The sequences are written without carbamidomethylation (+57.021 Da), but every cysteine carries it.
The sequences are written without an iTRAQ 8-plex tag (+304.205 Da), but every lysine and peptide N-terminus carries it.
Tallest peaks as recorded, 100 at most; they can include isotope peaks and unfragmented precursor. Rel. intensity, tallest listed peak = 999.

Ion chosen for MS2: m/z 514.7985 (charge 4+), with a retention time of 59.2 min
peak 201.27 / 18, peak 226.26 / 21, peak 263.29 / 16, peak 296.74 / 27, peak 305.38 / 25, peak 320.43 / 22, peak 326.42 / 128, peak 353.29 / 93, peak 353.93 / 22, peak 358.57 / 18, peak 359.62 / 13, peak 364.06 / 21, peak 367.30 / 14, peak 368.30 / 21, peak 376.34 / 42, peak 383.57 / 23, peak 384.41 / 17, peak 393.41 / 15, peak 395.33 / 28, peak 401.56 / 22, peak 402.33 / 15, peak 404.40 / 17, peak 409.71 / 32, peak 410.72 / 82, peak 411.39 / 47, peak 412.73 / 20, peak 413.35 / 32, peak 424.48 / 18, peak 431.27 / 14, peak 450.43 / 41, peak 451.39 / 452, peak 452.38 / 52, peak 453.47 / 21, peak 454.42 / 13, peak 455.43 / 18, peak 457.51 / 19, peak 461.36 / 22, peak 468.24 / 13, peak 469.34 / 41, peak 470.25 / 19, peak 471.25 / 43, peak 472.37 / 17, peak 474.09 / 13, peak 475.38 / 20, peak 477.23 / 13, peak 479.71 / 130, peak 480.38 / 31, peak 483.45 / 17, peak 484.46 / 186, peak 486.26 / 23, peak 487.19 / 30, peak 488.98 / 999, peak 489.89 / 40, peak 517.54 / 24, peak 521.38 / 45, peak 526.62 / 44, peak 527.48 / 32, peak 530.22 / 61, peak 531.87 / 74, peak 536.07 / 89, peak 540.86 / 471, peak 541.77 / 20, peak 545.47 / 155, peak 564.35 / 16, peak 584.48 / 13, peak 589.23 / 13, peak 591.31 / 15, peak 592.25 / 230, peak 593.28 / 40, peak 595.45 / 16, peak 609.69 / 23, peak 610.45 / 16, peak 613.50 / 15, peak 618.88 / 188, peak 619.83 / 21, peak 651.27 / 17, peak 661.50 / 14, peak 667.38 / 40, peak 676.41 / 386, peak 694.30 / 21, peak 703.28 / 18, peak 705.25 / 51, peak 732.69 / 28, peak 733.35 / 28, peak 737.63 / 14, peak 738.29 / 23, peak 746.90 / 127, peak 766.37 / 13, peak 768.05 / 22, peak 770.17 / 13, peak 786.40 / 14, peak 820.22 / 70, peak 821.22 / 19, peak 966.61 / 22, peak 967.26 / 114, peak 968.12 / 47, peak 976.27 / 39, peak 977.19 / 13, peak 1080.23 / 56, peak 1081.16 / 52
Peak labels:
* 451.39 = y1 +K
* 326.42 = y3++ +SL
* 488.98 = y6++ +PID
* 545.47 = y7++ +I
* 618.88 = y8++ +F
* 676.41 = y9++ +D
* 592.25 = b3 +SEA
* 705.25 = b4 +L
* 353.29 = b4++
* 820.22 = b5 +D
* 410.72 = b5++
* 967.26 = b6 +F
* 484.46 = b6++
* 540.86 = b7++ +I
* 746.90 = b11++
* 479.71 = y6-H2O++
* 364.06 = a1
* 452.38 = y1 isotope
* 593.28 = b3 isotope
* 821.22 = b5 isotope
* 968.12 = b6 isotope
Top candidate: SEALDFIPIDSLK
Confidence in the match: high, 99%
Chemical formula: C80[13C]14H154N20[15N]2O28
Calculated monoisotopic mass: 2055.1713 Da
Precursor mass error: -3.1 ppm
Intensity explained: 67%
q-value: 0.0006
Order taken from the database: S1-A3, P8-D10

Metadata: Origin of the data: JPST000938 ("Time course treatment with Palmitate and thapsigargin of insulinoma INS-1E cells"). The biological source of the sample is Rattus rattus. Sample conditions: material: INS-1E insulinoma cells; strain: INS-1E. Proteolysis: trypsin. How were the spectra acquired? On LTQ Orbitrap Velos, using CID. Fragment masses are of low resolution, good to about 0.5 m/z.